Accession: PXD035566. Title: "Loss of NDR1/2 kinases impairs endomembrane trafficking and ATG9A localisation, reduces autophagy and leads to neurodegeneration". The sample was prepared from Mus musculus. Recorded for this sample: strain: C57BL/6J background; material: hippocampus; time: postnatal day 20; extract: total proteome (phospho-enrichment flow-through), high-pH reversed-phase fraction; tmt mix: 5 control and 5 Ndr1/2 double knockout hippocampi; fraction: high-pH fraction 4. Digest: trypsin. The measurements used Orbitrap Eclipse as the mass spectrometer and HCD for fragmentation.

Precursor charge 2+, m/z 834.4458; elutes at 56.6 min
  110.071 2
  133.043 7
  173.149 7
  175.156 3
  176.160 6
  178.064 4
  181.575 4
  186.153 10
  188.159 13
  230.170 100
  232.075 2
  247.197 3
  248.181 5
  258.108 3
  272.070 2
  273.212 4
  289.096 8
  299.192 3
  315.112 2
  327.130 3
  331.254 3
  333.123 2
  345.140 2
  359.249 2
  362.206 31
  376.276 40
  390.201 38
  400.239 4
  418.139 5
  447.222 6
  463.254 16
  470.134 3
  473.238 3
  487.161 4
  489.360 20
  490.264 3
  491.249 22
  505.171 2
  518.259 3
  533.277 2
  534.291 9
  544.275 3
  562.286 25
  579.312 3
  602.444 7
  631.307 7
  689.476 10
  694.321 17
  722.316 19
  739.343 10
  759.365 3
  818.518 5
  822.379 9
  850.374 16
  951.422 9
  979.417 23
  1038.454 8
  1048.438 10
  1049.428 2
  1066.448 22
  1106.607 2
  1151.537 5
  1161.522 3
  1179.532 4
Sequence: [TMT6plex]-C[Carbamidomethyl]TAC[Carbamidomethyl]QESIIK[TMT6plex] (99%)
Mods: a TMT 6/10/11-plex tag on the N-terminus, carbamidomethylation on C1, carbamidomethylation on C4 and a TMT 6/10/11-plex tag on K10; Precursor mass error: -1.1 ppm; Matched intensity: 82%; Bond coverage: 9 of 9; Taxon: Mus musculus; Neutral mass: 1666.877 Da
Annotated peaks: imm. C(cam) (133.04); tag ion (230.17); int(AC[Carbamidomethyl]) (232.08); int(QE) (258.11); int(C[Carbamidomethyl]Q) (289.10); int(TAC[Carbamidomethyl]-H2O) (315.11); int(QES-H2O) (327.13); int(TAC[Carbamidomethyl]) (333.12); int(QES) (345.14); y1-NH3 (359.25); a1 (362.21); y1 (376.28); b1 (390.20); int(C[Carbamidomethyl]QE) (418.14); a2 (463.25); b2-H2O (473.24); y2 (489.36); b2 (491.25); int(C[Carbamidomethyl]QES) (505.17); a3 (534.29); b3-H2O (544.28); b3 (562.29); y3 (602.44); y4 (689.48); a4 (694.32); b4 (722.32); y5 (818.52); a5 (822.38); b5 (850.37); a6 (951.42); b6 (979.42); a7 (1038.45); b7-H2O (1048.44); b7-NH3 (1049.43); b7 (1066.45); y7 (1106.61); a8 (1151.54); b8-H2O (1161.52); b8 (1179.53)